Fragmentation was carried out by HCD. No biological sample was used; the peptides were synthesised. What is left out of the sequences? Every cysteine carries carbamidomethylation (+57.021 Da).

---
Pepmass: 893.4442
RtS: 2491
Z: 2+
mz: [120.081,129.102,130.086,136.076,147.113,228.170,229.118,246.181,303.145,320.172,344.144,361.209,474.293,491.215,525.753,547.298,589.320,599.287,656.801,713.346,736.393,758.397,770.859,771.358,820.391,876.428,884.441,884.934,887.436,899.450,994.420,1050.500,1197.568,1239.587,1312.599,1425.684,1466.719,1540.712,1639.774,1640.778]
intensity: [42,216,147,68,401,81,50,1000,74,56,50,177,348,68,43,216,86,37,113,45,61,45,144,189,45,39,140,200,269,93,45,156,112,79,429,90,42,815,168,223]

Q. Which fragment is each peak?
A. 147.113: y1 +K | 246.181: y2 +V | 361.209: y3 +D | 474.293: y4 +L | 589.320: y5 +D | 736.393: y6 +F | 899.450: y7 +Y | 1239.587: y10 +PNE | 1466.719: y12 +LN | 320.172: b2 +YR | 547.298: b4 +LN | 758.397: b6 +PN | 887.436: b7 +E | 1050.500: b8 +Y | 525.753: b8^2 | 1197.568: b9 +F | 599.287: b9^2 | 1312.599: b10 +D | 656.801: b10^2 | 1425.684: b11 +L | 713.346: b11^2 | 1540.712: b12 +D | 770.859: b12^2 | 1639.774: b13 +V | 820.391: b13^2 | 129.102: y1-H2O | 130.086: y1-NH3 | 228.170: y2-H2O | 303.145: b2-NH3 | 884.441: parent-H2O^2 | 884.934: parent-NH3^2 | 229.118: internal DL | 344.144: internal DLD | 491.215: internal FDLD | 120.081: F immonium | 136.076: Y immonium | 771.358: b12^2 isotope | 1640.778: b13 isotope

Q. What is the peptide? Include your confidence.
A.
#1 YRLNPNEYFDLDVK 99%

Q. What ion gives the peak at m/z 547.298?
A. The ion at m/z 547.298 is b4, corresponding to the first 4 residues (YRLN), charge 1+.

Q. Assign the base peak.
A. m/z 246.181 is identified as y2, representing the last 2 residues (VK), charge 1+.

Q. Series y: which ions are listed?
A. y1, y2, y3, y4, y5, y6, y7, y10 and y12.